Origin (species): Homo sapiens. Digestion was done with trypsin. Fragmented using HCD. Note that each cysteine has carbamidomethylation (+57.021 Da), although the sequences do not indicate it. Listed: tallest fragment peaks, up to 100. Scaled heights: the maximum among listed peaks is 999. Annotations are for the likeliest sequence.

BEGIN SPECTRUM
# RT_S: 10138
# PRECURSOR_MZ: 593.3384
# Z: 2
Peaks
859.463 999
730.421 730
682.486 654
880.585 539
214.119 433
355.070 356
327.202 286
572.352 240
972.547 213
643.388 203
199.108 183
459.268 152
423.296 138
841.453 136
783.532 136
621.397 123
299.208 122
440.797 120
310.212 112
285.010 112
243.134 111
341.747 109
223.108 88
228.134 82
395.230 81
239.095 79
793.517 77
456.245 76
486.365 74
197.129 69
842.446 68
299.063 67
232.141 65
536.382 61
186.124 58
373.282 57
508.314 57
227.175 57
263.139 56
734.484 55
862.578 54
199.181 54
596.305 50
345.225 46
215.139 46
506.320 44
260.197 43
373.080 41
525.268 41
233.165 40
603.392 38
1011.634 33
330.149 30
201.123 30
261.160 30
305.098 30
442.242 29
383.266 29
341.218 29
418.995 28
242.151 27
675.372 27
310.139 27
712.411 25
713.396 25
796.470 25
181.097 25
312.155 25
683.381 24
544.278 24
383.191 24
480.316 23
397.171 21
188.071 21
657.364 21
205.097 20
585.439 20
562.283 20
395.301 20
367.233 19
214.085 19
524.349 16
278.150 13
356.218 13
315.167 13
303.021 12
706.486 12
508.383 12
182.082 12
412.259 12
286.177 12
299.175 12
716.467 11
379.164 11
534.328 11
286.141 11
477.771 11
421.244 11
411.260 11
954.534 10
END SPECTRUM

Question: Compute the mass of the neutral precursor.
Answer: With 1.00728 as the proton mass, (m/z − 1.00728) × 2 = 1184.662 Da.

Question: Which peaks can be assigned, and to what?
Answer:
186.124  a2
199.181  int LI-CO
214.119  b2
215.139  int IE-CO
227.175  int LI
228.134  int LN
232.141  y2
243.134  int IE
299.208  a3
327.202  b3
341.218  int LNL
345.225  y3
356.218  int LIE
442.242  y4-NH3
456.245  b4
459.268  y4
477.771  y9-H2O 2+
525.268  b5-H2O
572.352  y5
596.305  b6-H2O
643.388  y6
712.411  y7-H2O
713.396  y7-NH3
730.421  y7
859.463  y8
954.534  b9
972.547  y9

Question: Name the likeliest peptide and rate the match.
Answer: [Carbamyl]-GLIESALNLGR (0.99)

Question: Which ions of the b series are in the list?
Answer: b2, b3, b4 and b9.

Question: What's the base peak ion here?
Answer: The signal at m/z 859.463 is annotated y8: the last 8 residues (ESALNLGR), charge 1+.